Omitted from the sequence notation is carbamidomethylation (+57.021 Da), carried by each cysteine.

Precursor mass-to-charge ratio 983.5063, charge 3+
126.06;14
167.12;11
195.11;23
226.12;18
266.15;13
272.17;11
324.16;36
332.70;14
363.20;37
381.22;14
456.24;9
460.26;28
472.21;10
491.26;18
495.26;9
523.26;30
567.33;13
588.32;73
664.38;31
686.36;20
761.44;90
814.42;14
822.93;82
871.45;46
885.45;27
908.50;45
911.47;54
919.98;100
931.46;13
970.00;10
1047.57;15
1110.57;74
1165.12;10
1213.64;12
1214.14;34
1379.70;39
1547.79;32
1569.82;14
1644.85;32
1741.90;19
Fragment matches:
- int PP-CO, 167.12
- int PP, 195.11
- int PQ, 226.12
- int APP, 266.15
- y2+, 272.17
- int PPE, 324.16
- y6++, 332.70
- int PPPA, 363.20
- y7++, 381.22
- int PPPAP, 460.26
- int PTASD, 472.21
- int PPAPQ, 491.26
- a6+, 495.26
- b6+, 523.26
- y5+, 567.33
- int PPPAPQ, 588.32
- y6+, 664.38
- y7+, 761.44
- b9+, 814.42
- y16++, 822.93
- y17++, 871.45
- b10+, 885.45
- y8+, 908.50
- y18-NH3++, 911.47
- y18++, 919.98
- b12+, 1110.57
- y23++, 1165.12
- y24++, 1213.64
- y24++ 13C, 1214.14
- y13+, 1379.70
- y15+, 1547.79
- b17+, 1569.82
- y16+, 1644.85
- y17+, 1741.90
Peptide: GAAPPEPPPAPQPPPPAPTASDFPPPPTPR (highly likely)
Mass error: +3.5 ppm; Intensity explained: 93%; Backbone bonds with an ion: 14 of 29; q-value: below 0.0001; Source protein: ubiquitinyl hydrolase 1 (LOC113501340, A0A7E5WC24); Species: Trichoplusia ni; Observed mass: 2947.497 Da; Order taken from the database: G1-E6, P11-Q12, P16-A17, P18-D22, P26-T28, P29-R30

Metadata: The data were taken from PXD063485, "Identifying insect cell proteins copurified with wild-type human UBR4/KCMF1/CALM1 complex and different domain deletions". The sample comes from Trichoplusia ni. Experimental condition: strain: High Five cells; material: purified recombinant human UBR4/KCMF1/CALM1 complex with copurified insect proteins; extract: HisTrap affinity and size-exclusion purification. The protein sample was treated with trypsin for digestion. The measurements used Orbitrap Exploris 480 as the mass spectrometer and HCD for fragmentation.